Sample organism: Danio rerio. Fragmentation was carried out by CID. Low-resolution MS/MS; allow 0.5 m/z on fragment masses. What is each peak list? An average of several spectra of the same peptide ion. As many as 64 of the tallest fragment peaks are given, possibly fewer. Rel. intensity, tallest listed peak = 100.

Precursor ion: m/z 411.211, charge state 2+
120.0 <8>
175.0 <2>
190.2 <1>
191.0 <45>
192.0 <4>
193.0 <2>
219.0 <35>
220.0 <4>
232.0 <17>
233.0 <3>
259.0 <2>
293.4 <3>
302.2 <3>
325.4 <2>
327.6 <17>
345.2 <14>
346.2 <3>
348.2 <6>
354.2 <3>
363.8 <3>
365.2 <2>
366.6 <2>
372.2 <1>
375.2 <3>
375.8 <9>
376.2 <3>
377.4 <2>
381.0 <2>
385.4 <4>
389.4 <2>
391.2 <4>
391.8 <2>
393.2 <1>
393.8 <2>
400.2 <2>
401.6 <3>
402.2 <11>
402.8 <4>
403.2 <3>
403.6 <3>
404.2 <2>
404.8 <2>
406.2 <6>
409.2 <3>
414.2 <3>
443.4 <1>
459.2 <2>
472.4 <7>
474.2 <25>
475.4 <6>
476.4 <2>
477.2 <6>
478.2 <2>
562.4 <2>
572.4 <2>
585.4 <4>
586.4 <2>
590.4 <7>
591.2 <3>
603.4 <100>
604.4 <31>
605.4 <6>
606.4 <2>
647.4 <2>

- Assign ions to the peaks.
  - y2, 232.0
- y3, 345.2
- y4, 474.2
- y5, 603.4
- y6^2+, 375.8
- b2, 219.0
- b3, 348.2
- b4, 477.2
- b5, 590.4
- b4-H2O, 459.2
- a2, 191.0
- parent-H2O^2+, 402.2
- imm. F, 120.0
- y4 isotope, 475.4
- b4 isotope, 478.2
- y5 isotope, 604.4

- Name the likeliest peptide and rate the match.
  AFEELGR
Confidence: 99%

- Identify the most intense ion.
  m/z 603.4 = y5; the last 5 residues (EELGR), charge 1+.

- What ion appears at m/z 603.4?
  The peak at m/z 603.4 comes from y5, that is, the last 5 residues (EELGR), charge 1+.

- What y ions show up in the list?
  y2, y3, y4, y5 and y6.

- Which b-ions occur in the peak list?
  b2, b3, b4 and b5.